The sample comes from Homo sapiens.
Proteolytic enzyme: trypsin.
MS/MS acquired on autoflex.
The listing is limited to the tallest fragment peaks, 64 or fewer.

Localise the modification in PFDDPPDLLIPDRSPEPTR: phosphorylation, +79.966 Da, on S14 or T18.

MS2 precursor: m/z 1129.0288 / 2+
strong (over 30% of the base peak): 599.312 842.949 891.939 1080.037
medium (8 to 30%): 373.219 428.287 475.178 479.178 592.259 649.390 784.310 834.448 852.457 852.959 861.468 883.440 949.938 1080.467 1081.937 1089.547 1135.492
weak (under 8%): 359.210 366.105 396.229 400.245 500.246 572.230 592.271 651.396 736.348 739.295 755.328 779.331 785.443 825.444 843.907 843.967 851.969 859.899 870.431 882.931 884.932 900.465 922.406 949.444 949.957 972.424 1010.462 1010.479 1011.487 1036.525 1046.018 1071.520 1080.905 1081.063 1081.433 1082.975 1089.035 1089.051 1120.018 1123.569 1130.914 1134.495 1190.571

The modification is located at S14, i.e. PFDDPPDLLIPDRS[+79.9663]PEPTR. When tested against y3 at 373.219 and y5 at 599.312, the placement at S14 holds and the placement at T18 does not.

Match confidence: 99%
Peak labels: y3 373.219, y5 599.312, y7 922.406, y9 1134.495, y15++ 891.939, y16++ 949.444, b4 475.178, b5 572.230, b7 784.310, b9 1010.479, b10 1123.569, y9-H3PO4 1036.525, y15-H3PO4++ 842.949, y15-H2O++ 882.931, y15-NH3++ 883.440, y16-H3PO4++ 900.465, y18-H2O++ 1071.520, prec-H3PO4++ 1080.037, prec-H2O++ 1120.018, internal-PPDLLI 649.390, y16++ iso1 949.938